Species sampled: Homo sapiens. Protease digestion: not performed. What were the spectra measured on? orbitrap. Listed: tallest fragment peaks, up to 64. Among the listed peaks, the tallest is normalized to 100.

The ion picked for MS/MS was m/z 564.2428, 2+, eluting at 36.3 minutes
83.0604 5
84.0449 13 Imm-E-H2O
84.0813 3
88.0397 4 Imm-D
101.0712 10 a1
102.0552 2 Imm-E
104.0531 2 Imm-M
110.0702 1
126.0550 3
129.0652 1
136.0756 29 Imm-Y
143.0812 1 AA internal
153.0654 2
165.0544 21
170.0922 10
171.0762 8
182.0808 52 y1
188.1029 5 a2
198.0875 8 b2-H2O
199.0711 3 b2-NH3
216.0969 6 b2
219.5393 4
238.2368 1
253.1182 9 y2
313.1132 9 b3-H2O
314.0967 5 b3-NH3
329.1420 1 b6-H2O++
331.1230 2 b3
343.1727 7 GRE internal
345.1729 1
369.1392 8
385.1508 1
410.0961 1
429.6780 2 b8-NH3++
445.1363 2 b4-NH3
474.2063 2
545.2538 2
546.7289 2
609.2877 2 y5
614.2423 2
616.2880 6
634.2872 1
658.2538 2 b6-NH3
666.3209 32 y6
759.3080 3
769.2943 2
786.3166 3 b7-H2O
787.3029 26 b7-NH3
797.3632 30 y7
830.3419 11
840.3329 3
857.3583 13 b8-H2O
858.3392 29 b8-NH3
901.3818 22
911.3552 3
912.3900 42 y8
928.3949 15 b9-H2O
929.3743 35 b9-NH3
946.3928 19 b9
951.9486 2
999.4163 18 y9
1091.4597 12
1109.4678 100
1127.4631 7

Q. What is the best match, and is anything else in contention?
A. QSDMGREAAY - 99%

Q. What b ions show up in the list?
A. b2, b3 and b9.

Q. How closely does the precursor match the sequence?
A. Calculated m/z: 564.2429; error: -0.2 ppm.

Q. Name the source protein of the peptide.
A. Transmembrane protein 160 (TMEM160, Q9NX00), residues 91 to 100.